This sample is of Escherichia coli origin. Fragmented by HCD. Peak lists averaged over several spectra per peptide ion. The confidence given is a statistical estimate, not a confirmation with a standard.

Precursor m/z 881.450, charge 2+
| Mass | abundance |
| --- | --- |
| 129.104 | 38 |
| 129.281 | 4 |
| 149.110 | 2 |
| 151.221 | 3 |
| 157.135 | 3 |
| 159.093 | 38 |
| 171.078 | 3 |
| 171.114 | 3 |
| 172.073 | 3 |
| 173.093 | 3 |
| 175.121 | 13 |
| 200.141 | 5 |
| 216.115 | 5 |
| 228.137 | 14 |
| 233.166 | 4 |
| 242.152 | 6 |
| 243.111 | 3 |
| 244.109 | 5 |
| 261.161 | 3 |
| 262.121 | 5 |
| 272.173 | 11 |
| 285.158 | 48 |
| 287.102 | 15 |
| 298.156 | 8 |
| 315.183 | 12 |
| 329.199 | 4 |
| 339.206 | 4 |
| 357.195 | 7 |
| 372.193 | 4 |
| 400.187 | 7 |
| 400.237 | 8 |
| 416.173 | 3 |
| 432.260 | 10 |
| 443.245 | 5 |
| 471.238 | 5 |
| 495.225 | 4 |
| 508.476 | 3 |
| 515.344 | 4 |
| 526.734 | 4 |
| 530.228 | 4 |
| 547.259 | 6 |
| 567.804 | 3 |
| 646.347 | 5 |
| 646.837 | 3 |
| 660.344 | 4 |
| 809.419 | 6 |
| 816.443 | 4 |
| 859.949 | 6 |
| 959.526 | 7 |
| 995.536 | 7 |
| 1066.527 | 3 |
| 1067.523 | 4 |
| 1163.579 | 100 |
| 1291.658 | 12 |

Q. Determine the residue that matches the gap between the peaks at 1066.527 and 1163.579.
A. They sit 97.052 apart, and that matches proline (P) (residue mass 97.053).

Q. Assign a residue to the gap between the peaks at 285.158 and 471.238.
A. A difference of 186.080 is observed; it matches tryptophan (W), residue mass 186.079.

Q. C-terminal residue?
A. R = arginine.

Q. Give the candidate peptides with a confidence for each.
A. [Carbamyl]-ALGWKPQETFESGIR
Est. probability: 99%
Could also be: n/a

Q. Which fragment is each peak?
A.
imm(W) 159.09
LG internal 171.11
y1 175.12
a2 200.14
GW-CO internal 216.12
b2 228.14
GW internal 244.11
b3 285.16
WK internal 315.18
LGW internal 357.20
y4 432.26
a4 443.25
b4 471.24
y11 2+ 646.35
y7 809.42
y9 1066.53
y9 M+1 1067.52
y10 1163.58

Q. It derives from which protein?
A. dTDP-glucose 4,6-dehydratase 1 (rfbB, P37759), residues 314 to 328.

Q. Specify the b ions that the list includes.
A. b2, b3 and b4.

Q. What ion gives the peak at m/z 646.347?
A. That peak, m/z 646.347, is y11 2+: the last 11 residues (KPQETFESGIR), charge 2+.